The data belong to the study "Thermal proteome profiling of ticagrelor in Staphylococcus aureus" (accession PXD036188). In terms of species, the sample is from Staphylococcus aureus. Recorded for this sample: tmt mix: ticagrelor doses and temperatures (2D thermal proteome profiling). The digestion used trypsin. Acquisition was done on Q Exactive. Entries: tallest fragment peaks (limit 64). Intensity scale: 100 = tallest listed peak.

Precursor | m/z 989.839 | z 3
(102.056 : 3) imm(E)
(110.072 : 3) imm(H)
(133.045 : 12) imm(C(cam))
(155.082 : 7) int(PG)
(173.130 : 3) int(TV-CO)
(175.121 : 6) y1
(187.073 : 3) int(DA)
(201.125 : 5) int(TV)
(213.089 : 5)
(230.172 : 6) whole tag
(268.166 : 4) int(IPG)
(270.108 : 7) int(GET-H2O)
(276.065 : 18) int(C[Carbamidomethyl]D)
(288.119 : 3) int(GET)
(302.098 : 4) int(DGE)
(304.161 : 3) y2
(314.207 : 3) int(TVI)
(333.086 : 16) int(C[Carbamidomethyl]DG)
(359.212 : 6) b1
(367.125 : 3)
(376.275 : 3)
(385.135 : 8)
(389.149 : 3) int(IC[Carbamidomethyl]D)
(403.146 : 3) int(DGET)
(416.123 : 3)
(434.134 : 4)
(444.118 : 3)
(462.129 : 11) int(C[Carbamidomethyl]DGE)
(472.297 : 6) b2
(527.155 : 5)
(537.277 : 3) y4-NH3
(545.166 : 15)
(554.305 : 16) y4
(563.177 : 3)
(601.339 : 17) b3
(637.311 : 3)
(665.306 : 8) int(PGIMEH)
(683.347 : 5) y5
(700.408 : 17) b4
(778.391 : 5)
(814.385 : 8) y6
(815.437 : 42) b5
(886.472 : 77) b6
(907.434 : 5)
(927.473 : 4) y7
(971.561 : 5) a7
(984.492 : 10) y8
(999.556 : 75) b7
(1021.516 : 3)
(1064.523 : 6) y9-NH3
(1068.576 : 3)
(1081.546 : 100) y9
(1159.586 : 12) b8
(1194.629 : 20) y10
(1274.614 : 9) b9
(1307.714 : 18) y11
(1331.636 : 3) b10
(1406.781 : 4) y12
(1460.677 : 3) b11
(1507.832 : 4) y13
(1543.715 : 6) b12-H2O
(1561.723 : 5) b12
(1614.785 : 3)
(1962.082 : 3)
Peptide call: [TMT6plex]-EIEVDAIC[Carbamidomethyl]DGETVIIPGIMEHIER - confident, 99%
Formula: C125[13C]4H212N31[15N]O43S2 | Theoretical neutral mass: 2966.4932 Da | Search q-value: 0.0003 | Observed mass: 2966.495 Da | Residues the ladder does not order: H21-I22